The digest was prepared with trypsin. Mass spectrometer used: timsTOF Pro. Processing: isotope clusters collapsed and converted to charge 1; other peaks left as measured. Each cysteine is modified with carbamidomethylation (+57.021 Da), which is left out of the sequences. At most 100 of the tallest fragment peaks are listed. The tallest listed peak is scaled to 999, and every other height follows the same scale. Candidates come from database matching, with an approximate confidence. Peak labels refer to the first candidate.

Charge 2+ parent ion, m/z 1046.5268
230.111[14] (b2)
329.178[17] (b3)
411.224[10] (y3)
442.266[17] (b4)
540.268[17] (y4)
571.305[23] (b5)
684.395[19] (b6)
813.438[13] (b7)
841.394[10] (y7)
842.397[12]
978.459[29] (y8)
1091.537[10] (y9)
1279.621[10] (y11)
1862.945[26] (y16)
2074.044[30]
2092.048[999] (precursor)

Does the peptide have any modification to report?
No, none to report.

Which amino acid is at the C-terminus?
Lysine [K].

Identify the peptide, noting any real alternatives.
TQVLELETSLHTAEETYK (confidence 99%)